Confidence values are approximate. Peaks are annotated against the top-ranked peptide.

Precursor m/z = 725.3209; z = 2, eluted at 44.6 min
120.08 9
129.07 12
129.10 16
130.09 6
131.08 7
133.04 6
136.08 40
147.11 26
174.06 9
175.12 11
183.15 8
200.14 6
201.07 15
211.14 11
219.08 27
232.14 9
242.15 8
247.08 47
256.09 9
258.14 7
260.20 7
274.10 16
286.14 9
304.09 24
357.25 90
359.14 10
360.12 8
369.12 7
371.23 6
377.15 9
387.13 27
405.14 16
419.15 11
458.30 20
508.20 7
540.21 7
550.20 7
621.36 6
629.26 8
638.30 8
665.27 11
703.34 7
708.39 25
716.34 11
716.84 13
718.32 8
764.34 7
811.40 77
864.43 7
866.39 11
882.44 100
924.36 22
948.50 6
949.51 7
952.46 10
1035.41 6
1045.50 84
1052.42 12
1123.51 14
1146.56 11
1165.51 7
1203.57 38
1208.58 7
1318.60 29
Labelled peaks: y1-H2O+ at 129.10 | y1-NH3+ at 130.09 | immonium Y at 136.08 | y1+ at 147.11 | PL-CO internal at 183.15 | PL internal at 211.14 | a2+ at 219.08 | b2+ at 247.08 | DGT-H2O internal at 256.09 | y2+ at 260.20 | DGT internal at 274.10 | b3+ at 304.09 | y3+ at 357.25 | a4+ at 377.15 | b4-H2O+ at 387.13 | b4+ at 405.14 | y4+ at 458.30 | b5-H2O+ at 550.20 | y5+ at 621.36 | y6+ at 708.39 | y7+ at 811.40 | y8-H2O+ at 864.43 | y8+ at 882.44 | y9+ at 1045.50 | y10+ at 1146.56 | y11+ at 1203.57 | y12+ at 1318.60
Match: MDGTYACSYTPLK
Estimated confidence: near certain, 99%
Not ruled out: none close
Monoisotopic mass: 1448.6316 Da | Precursor error: -3.0 ppm | Intensity explained: 70% | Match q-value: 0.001 | Observed mass: 1448.627 Da

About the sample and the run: Organism(s): Mus musculus. Proteolysis was carried out with trypsin. Tandem mass spectra were obtained on Orbitrap Exploris 480 by means of HCD fragmentation.